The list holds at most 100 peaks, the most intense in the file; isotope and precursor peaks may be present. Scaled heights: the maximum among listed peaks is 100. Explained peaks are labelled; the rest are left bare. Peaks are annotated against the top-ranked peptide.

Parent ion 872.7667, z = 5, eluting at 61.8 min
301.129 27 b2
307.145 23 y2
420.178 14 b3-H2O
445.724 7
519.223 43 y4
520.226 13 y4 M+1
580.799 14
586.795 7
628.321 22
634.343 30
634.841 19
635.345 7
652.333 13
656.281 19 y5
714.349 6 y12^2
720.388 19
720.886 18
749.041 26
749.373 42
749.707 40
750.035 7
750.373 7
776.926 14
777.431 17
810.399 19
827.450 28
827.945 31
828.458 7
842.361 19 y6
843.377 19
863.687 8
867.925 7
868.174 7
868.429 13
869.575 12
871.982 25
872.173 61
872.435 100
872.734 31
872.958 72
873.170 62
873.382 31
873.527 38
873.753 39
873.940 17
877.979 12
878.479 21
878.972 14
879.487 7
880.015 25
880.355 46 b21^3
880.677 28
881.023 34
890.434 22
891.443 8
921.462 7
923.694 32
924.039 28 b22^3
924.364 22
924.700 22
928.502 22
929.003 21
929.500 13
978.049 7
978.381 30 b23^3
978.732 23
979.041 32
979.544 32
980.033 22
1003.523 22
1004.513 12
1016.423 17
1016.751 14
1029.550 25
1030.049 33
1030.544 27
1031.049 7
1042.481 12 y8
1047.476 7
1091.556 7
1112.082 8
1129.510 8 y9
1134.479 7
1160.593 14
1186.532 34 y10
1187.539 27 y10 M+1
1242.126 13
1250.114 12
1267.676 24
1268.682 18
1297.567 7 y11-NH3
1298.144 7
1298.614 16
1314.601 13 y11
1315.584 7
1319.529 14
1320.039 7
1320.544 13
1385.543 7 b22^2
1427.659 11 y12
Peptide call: HYHPSC[Carbamidomethyl]ARC[Carbamidomethyl]SRC[Carbamidomethyl]N[Deamidated]QMFTEGEEMYLQGSTVWHPDC[Carbamidomethyl]K
Certainty: 0.35
Next best: HYHPSC[Carbamidomethyl]ARC[Carbamidomethyl]SRC[Carbamidomethyl]NQMFTEGEEMYLQ[Deamidated]GSTVWHPDC[Carbamidomethyl]K, 0.25; HYHPSC[Carbamidomethyl]ARC[Carbamidomethyl]SRC[Carbamidomethyl]NQ[Deamidated]MFTEGEEMYLQGSTVWHPDC[Carbamidomethyl]K, 0.20; HYHPSC[Carbamidomethyl]ARC[Carbamidomethyl]SRC[Carbamidomethyl]NQMFTEGEEMYLQGSTVWHPDC[Carbamidomethyl]K picked at isotope +1, 0.10
Protein's organism: Homo sapiens | Precursor neutral mass: 4358.797 Da

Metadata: This one is from Homo sapiens. Conditions of this sample: strain: U2OS; treatment: hydroxyurea; time: 2 h; extract: His10-SUMO-2 conjugate purification (denaturing). Proteins were subjected to digestion with trypsin. Fragmentation mode: HCD.